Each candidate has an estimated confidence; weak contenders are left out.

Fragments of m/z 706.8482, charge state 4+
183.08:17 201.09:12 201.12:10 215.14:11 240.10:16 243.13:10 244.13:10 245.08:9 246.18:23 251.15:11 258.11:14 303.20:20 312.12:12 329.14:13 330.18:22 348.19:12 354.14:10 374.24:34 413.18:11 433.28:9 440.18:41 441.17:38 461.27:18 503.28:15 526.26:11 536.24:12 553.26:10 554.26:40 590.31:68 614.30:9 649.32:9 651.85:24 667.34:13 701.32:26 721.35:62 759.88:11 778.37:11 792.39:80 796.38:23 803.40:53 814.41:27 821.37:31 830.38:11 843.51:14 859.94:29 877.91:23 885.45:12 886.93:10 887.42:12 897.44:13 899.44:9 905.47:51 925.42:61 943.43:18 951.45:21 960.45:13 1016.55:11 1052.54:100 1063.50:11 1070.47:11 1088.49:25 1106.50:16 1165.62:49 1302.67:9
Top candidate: EAEQLKDEYISSEHLFIAMSEAGVK
Confidence: 99%
Not ruled out: n/a
Modified residues: none | Elemental formula: C124H194N30O43S | Precursor mass error: +0.0 ppm | Matched intensity: 79% | Source protein: Probable chaperone protein ClpB 2 (clpB2, Q8KA87) | Species: Chlorobaculum tepidum | Observed mass: 2823.364 Da
Peak assignments:
- b2-H2O, 183.08
- b2, 201.09
- internal IS, 201.12
- internal EQ-H2O, 240.10
- internal KD, 244.13
- internal DE, 245.08
- y2, 246.18
- internal HL, 251.15
- internal EQ, 258.11
- y3, 303.20
- b3-H2O, 312.12
- internal AEQ, 329.14
- internal SEH, 354.14
- y4, 374.24
- b4-H2O, 440.18
- internal SSEH, 441.17
- y5, 503.28
- internal KDEY, 536.24
- b5-H2O, 553.26
- y6, 590.31
- y12++, 651.85
- y7, 721.35
- y14++, 759.88
- y8, 792.39
- b7-H2O, 796.38
- y15++, 803.40
- b14-H2O++, 821.37
- b14++, 830.38
- y16++, 859.94
- b15-H2O++, 877.91
- b15++, 886.93
- b15++ 13C, 887.42
- y9, 905.47
- b8-H2O, 925.42
- b8, 943.43
- b16-H2O++, 951.45
- b16++, 960.45
- y10, 1052.54
- y19++, 1063.50
- b9-H2O, 1088.49
- b9, 1106.50
- y11, 1165.62
- y12, 1302.67

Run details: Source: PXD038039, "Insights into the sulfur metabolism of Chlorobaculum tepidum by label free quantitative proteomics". Sample organism: Chlorobaculum tepidum TLS. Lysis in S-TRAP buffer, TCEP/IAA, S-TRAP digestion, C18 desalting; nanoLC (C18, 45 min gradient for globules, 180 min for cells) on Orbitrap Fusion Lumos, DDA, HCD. Experimental condition: material: whole cell lysate; time: 40 hours post incubation. Proteins were cut into peptides with trypsin. Fragmentation by HCD.